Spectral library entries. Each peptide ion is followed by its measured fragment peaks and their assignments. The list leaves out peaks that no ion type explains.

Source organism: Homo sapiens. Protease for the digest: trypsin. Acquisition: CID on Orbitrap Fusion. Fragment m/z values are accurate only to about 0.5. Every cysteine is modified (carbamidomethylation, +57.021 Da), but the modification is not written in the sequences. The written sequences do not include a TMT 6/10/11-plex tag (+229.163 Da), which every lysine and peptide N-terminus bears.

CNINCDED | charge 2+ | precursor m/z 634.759
245.06	11	y2-H2O
378.25	6	y3
390.06	5	b1
503.94	31	b2
538.21	11	y4
588.99	11	a3
617.09	100	b3
618.17	12	b3 iso1
625.71	41	p-H2O++
652.12	23	y5
652.98	5	y5 iso1
731.24	21	b4
732.38	6	b4 iso1
891.28	23	b5
P(correct): 0.99

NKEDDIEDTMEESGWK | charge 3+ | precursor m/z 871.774
376.26	16	y1
473.40	38	b4++
530.87	70	b5++
562.28	16	y2
587.38	8	b6++
619.34	26	y3
651.96	25	b7++
706.28	34	y4
709.43	100	b8++
750.93	20	b9-H2O++
760.02	35	b9++
825.55	23	b10++
835.06	14	y12++
890.15	20	b11++
945.31	10	b4 or b12-H2O++
954.76	19	b12++
964.26	19	y6
988.88	13	b13-H2O++
997.90	28	b13++
1026.46	21	b14++
1095.43	11	y7
1119.83	9	b15++
1196.31	21	y8
1197.41	9	y8 iso1
P(correct): 0.99